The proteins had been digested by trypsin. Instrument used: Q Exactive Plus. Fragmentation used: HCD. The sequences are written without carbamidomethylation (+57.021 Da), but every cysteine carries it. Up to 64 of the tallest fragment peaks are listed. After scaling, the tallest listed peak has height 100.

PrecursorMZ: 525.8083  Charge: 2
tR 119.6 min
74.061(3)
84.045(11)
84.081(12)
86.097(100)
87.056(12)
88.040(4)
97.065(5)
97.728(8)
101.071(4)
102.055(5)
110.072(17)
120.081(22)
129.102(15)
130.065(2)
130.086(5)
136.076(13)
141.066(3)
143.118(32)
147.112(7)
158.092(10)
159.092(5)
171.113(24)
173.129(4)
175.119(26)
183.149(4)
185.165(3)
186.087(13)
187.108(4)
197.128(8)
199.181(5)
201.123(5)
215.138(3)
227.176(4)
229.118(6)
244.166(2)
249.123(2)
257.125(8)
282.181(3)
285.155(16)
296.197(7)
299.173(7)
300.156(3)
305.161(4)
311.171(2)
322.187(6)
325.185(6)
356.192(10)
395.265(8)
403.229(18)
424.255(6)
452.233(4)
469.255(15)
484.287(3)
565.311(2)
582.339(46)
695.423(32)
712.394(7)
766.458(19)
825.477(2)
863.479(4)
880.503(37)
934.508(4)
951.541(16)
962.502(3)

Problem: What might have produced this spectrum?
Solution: VANAILFFR, probability 99%

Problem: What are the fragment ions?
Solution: 86.10 [immonium L/I]; 87.06 [immonium N]; 120.08 [immonium F]; 143.12 [a2]; 158.09 [y1-17]; 171.11 [b2]; 175.12 [y1]; 186.09 [AN internal]; 199.18 [IL-28 internal]; 227.18 [IL internal]; 257.13 [ANA internal]; 285.16 [b3]; 299.17 [NAI internal]; 305.16 [y2-17]; 322.19 [y2]; 356.19 [b4]; 452.23 [y3-17]; 469.26 [y3]; 565.31 [y4-17]; 582.34 [y4]; 695.42 [y5]; 766.46 [y6]; 863.48 [y7-17]; 880.50 [y7]; 934.51 [y8-17]; 951.54 [y8]

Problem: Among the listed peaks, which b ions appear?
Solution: b2, b3 and b4.

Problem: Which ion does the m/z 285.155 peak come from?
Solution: Ion: b3. m/z: 285.155. Corresponds to the first 3 residues (VAN), charge 1+.

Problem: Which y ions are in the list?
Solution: y1, y2, y3, y4, y5, y6, y7 and y8.

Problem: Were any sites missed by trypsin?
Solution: None were missed.